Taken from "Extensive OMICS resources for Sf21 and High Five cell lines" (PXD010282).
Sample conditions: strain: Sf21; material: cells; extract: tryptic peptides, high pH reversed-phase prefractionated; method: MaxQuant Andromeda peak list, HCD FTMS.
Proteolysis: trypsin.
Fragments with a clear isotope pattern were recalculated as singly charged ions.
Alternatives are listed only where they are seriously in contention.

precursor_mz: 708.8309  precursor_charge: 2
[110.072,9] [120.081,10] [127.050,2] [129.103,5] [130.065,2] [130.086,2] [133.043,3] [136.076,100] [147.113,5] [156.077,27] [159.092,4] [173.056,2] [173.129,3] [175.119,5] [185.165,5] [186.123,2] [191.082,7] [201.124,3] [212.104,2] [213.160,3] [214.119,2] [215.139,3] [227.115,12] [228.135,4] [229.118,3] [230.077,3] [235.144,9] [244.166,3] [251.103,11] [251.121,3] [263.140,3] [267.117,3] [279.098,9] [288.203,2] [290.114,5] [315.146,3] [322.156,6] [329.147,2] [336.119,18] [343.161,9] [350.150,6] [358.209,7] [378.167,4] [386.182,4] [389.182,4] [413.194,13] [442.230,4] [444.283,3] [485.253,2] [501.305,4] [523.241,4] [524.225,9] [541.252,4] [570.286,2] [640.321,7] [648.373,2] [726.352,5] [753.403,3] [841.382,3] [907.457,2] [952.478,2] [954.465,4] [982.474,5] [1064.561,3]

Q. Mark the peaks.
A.
mz,ion
156.077,y1
227.115,y2
413.194,y3
541.252,y4
640.321,y5
753.403,y6
982.474,y8
173.056,b2
336.119,b3
523.241,y4-H2O
524.225,y4-NH3
185.165,int(LV-CO)
186.123,int(VN-CO)
201.124,int(DL-CO)
213.160,int(LV)
214.119,int(VN)
228.135,int(VQ)
229.118,int(DL)
230.077,int(ND)
235.144,int(YV-CO)
251.103,int(DY-CO)
263.140,int(YV)
279.098,int(DY)
315.146,int(QW)
329.147,int(VND)
343.161,int(NDL)
378.167,int(DYV)
386.182,int(QWA)
442.230,int(VNDL)
485.253,int(VQWA)
110.072,imm. H
136.076,imm. Y
159.092,imm. W

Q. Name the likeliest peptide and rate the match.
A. GDYVNDLVQWAH
Match confidence: firm, 99%

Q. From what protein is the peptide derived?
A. Large ribosomal subunit protein mL49 (LOC118267892, A0A9R0EIZ8, Spodoptera frugiperda), residues 207 to 218; the same sequence is also encoded elsewhere (other genes: 1).

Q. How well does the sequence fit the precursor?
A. Theoretical m/z 708.8308; mass error +0.2 ppm.

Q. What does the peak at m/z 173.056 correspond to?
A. m/z: 173.056 | Ion: b2 | Description: the first 2 residues (GD), charge 1+

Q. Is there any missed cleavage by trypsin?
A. It has none.